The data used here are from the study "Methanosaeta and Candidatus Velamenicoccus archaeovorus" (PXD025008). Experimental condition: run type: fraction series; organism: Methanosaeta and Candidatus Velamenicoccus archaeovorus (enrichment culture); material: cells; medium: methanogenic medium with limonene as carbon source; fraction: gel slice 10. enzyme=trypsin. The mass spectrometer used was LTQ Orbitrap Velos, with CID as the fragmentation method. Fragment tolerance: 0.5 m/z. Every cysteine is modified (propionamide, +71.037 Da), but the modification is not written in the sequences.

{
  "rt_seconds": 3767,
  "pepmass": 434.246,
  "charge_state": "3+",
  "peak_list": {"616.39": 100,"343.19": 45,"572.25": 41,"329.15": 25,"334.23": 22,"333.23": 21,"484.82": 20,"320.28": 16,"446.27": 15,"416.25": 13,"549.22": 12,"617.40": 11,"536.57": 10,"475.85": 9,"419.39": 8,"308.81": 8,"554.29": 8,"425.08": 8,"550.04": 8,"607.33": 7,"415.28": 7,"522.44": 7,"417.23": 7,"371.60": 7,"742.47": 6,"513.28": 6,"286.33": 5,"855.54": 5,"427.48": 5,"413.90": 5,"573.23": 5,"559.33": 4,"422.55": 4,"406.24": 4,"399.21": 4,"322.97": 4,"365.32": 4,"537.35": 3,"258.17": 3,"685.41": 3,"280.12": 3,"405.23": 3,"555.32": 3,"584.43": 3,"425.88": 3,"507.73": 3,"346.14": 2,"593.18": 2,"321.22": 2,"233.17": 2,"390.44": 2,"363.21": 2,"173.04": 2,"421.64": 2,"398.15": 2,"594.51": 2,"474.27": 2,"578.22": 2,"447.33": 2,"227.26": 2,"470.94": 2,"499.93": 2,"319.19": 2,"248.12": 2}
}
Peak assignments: 333.23 = y3 +GEK | 446.27 = y4 +L | 559.33 = y5 +L | 616.39 = y6 +G | 308.81 = y6++ | 365.32 = y7++ +L | 416.25 = y8++ +T | 522.44 = y10++ +VN | 572.25 = b5 | 685.41 = b6 +L | 343.19 = b6++ | 742.47 = b7 +G | 855.54 = b8 +L | 484.82 = b9++ +L | 554.29 = b5-H2O | 334.23 = b6-H2O++ | 419.39 = b8-H2O++ | 475.85 = b9-H2O++ | 329.15 = a3 | 447.33 = y4 M+1 | 573.23 = b5 M+1 | 617.40 = y6 M+1
Sequence: AWVNTLGLLGEK (prob. 99%)
Mods: none
Formula: C60H97N15O17
Monoisotopic mass: 1299.7187 Da
Intensity explained: 68%
Cleavages seen: 7 of 11
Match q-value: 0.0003